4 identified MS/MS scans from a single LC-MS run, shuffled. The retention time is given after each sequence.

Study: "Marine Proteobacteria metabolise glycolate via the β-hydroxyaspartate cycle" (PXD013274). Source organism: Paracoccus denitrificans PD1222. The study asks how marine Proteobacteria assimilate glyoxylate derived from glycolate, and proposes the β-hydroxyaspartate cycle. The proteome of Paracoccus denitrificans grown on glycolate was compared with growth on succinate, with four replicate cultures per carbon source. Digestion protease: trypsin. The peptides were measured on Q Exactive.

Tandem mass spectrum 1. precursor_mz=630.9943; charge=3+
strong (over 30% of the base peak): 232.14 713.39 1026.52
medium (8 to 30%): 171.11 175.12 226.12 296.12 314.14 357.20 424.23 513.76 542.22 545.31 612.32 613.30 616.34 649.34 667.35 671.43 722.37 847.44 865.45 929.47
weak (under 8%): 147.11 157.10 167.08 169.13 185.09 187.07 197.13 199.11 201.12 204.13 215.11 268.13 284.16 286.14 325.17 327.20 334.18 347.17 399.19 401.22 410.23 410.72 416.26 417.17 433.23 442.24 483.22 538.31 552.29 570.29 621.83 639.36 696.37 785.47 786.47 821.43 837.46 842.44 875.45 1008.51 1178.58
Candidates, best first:
1. EGVRPQPTPSEPAELQR [99%]
Annotation: 175.12 (y1); 416.26 (y3); 545.31 (y4); 616.34 (y5); 713.39 (y6); 357.20 (y6^2); 842.44 (y7); 929.47 (y8); 1026.52 (y9); 513.76 (y9^2); 187.07 (b2); 286.14 (b3); 442.24 (b4); 667.35 (b6); 334.18 (b6^2); 865.45 (b8); 433.23 (b8^2); 1178.58 (b11); 696.37 (y6-17); 1008.51 (y9-18); 268.13 (b3-18); 424.23 (b4-18); 649.34 (b6-18); 325.17 (b6-18^2); 847.44 (b8-18); 639.36 (a6); 837.46 (a8); 157.10 (GV internal); 167.08 (PS-18 internal); 171.11 (PT-28 internal); 185.09 (PS internal); 199.11 (PT internal); 226.12 (PQ internal); 296.12 (PSE-18 internal); 314.14 (PSE internal)
Eluted at 30.7 min

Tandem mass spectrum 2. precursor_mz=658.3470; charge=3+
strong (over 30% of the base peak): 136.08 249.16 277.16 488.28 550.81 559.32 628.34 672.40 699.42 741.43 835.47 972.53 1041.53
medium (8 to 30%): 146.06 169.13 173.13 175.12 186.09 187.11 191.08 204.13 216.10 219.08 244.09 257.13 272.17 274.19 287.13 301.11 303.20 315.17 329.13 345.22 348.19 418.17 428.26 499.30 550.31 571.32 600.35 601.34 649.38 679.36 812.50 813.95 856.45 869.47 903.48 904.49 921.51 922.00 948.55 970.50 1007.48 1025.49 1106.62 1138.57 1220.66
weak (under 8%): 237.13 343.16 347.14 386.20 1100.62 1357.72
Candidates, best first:
1. MSQAVVHNGTIYLAGQVGK [99%]
Annotation: 204.13 (y2); 303.20 (y3); 488.28 (y5); 559.32 (y6); 672.40 (y7); 835.47 (y8); 948.55 (y9); 1106.62 (y11); 1220.66 (y12); 1357.72 (y13); 679.36 (y13^2); 813.95 (y16^2); 921.51 (y18^2); 219.08 (b2); 347.14 (b3); 418.17 (b4); 1025.49 (b10); 1138.57 (b11); 187.11 (y2-17); 869.47 (y17-17^2); 329.13 (b3-18); 1007.48 (b10-18); 191.08 (a2); 257.13 (AGQ internal); 287.13 (SQA internal); 348.19 (YLA internal); 386.20 (SQAV internal); 136.08 (immonium Y)
Eluted at 56.1 min

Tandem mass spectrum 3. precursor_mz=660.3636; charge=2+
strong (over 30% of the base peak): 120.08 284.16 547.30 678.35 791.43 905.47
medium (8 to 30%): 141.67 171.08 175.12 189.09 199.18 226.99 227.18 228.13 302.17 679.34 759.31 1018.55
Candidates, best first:
1. STLLNLMAGLMR [99%]
Annotation: 175.12 (y1); 547.30 (y5); 678.35 (y6); 791.43 (y7); 905.47 (y8); 1018.55 (y9); 189.09 (b2); 302.17 (b3); 171.08 (b2-18); 284.16 (b3-18); 199.18 (LL-28 internal); 227.18 (LL internal); 228.13 (LN internal)
Eluted at 131.6 min

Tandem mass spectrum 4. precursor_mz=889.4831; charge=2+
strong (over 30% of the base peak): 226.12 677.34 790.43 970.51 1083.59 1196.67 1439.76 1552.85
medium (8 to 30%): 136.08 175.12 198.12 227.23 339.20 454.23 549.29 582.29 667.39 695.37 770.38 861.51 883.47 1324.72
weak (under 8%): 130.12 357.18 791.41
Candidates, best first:
1. PQLDQIISLYSTMLR [99%]
Annotation: 175.12 (y1); 770.38 (y6); 883.47 (y7); 970.51 (y8); 1083.59 (y9); 1196.67 (y10); 1324.72 (y11); 1439.76 (y12); 1552.85 (y13); 226.12 (b2); 339.20 (b3); 454.23 (b4); 582.29 (b5); 695.37 (b6); 790.43 (b7-18); 198.12 (a2); 357.18 (QLD internal); 136.08 (immonium Y)
Eluted at 135.2 min